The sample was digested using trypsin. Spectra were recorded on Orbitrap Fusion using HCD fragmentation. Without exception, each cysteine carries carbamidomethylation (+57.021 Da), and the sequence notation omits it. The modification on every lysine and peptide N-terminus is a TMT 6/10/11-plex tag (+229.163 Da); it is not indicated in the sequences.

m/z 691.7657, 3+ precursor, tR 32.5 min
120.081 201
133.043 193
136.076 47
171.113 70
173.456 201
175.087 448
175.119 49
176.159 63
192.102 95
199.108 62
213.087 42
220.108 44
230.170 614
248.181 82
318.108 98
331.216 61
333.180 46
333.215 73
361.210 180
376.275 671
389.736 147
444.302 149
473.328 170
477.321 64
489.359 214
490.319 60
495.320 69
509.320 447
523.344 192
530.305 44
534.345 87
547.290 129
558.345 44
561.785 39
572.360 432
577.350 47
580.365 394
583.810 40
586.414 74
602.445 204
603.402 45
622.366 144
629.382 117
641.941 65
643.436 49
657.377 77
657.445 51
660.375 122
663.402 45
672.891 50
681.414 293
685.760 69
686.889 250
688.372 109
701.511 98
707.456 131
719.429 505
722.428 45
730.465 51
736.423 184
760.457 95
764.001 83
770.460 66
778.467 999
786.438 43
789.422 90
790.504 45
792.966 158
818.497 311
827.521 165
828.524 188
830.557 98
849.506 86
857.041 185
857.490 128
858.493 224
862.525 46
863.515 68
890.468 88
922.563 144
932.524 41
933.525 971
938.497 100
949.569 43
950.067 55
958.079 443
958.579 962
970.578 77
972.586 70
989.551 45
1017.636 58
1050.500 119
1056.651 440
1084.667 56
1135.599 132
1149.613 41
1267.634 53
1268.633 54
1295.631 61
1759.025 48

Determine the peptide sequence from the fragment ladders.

In neutral form, the 3+ precursor at m/z 691.7657 has a mass of 2072.275 Da.

Here is the y series, read from the C-terminus and starting from water plus a proton (19.018):
y1 376.275: +357.257 = K(+229.16)
y2 489.359: +113.084 = L/I
y3 602.445: +113.086 = L/I
y4 701.511: +99.066 = V
y5 830.557: +129.046 = E
y7 1056.651: +226.094 = maybe E + P; order not shown
Intact peptide (MH+) less the final y ion: 1016.63 = a gap that this step does not resolve

Stepping through the b ions from the N-terminus, beginning from a proton (1.007):
b1 361.210: +360.203 = M with the terminal +229.16
b2 547.290: +186.080 = W
b3 660.375: +113.085 = L/I
b4 1017.636: +357.261 = K(+229.16)

Result: MWLK[226.094]EVLLK, incomplete where a mass is shown. Each L may be isoleucine.

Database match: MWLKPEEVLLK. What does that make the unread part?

PE accounts for the 226.094 gap (calc. 226.095).
Total: 2072.268 Da calculated, 2072.275 Da from the precursor.

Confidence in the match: 0.99
Peaks accounted for:
- 230.170: cleaved tag
- 333.215: a1
- 361.210: b1
- 376.275: y1
- 489.359: y2
- 509.320: b4++
- 547.290: b2
- 602.445: y3
- 622.366: b6++
- 660.375: b3
- 685.760: precursor-H2O+++
- 686.889: b7++
- 701.511: y4
- 707.456: y8++
- 736.423: b8++
- 764.001: y9++
- 792.966: b9++
- 830.557: y5
- 849.506: b10++
- 857.041: y10++
- 1017.636: b4
- 1056.651: y7
Probable second peptide in the scan: TVGAALDILCPSGPIK (3+, m/z 690.74): b4 558.345, y3 586.414, b5 629.382, y4 643.436, y5 730.465, y6 827.521, b7 857.490, b8 970.578